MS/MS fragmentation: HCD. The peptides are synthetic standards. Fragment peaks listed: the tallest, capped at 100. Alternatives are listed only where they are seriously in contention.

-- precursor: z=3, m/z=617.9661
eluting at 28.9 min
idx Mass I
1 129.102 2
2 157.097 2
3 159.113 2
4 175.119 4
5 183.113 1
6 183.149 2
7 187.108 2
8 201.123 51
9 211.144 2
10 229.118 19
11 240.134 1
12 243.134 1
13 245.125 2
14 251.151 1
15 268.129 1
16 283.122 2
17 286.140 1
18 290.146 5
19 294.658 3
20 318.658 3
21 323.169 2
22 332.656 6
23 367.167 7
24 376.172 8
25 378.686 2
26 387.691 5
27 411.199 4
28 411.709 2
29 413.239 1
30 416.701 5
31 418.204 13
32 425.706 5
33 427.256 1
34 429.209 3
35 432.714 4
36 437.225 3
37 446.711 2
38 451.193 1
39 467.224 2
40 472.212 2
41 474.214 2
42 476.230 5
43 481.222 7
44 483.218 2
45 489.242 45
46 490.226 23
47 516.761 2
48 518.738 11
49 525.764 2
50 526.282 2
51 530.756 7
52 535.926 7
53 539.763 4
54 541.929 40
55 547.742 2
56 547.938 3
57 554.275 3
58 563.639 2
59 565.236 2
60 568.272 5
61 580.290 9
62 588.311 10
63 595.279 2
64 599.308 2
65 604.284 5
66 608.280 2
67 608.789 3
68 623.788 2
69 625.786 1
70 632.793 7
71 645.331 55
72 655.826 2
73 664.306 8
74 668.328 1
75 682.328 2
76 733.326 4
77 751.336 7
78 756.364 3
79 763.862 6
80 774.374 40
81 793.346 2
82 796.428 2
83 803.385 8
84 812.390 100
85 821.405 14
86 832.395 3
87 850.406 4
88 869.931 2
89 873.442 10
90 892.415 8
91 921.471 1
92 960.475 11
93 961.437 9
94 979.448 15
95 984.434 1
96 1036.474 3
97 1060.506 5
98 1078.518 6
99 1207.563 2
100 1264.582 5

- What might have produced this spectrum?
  {"DLPSEHNVSVEGVAQDR": "very high"}

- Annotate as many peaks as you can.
  int(GV-CO) at 129.102 | int(GV) at 157.097 | int(VS-CO) at 159.113 | y1 at 175.119 | int(LP-CO) at 183.149 | int(VS) at 187.108 | a2 at 201.123 | int(LP) at 211.144 | b2 at 229.118 | y4++ at 245.125 | int(VEG-H2O) at 268.129 | int(VEG) at 286.140 | y2 at 290.146 | y5++ at 294.658 | y6++ at 323.169 | y7-H2O++ at 378.686 | y7++ at 387.691 | y3 at 418.204 | y8++ at 437.225 | b8++ at 446.711 | int(PSEH) at 451.193 | y4-NH3 at 472.212 | b9-H2O++ at 481.222 | y4 at 489.242 | b9++ at 490.226 | b10-H2O++ at 530.756 | b10++ at 539.763 | y15+++ at 541.929 | int(PSEHN) at 565.236 | y5 at 588.311 | b11-H2O++ at 595.279 | b11++ at 604.284 | b12-H2O++ at 623.788 | b12++ at 632.793 | y6 at 645.331 | y12++ at 655.826 | int(PSEHNV) at 664.306 | b13++ at 682.328 | y7-H2O at 756.364 | y14++ at 763.862 | y7 at 774.374 | b7 at 793.346 | y15-H2O++ at 803.385 | y15++ at 812.390 | y8 at 873.442 | b8 at 892.415 | y9 at 960.475 | b9-H2O at 961.437 | b9 at 979.448 | b10-H2O at 1060.506 | b10 at 1078.518 | b11 at 1207.563 | b12 at 1264.582